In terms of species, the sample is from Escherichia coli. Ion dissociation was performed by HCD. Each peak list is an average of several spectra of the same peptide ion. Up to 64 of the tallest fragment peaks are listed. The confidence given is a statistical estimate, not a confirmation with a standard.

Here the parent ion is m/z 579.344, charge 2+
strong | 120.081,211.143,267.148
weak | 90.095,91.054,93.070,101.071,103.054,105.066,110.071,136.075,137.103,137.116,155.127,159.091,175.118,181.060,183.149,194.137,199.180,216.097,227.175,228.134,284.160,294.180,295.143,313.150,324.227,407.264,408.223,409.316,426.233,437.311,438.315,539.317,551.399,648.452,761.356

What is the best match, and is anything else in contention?
1. FFSQPLLLGK[Label:13C(6)15N(2)], 99%

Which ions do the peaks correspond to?
Q immonium at 101.071, F immonium at 120.081, y1-H2O at 137.116, y1 at 155.127, internal PL-CO at 183.149, y2-H2O at 194.137, internal LL-CO at 199.180, internal PL at 211.143, internal SQ at 216.097, internal LL at 227.175, a2 at 267.148, b2 at 295.143, internal SQP at 313.150, internal PLL at 324.227, internal SQPL at 426.233, internal PLLL at 437.311, y4 at 438.315, y5 at 551.399, y6 at 648.452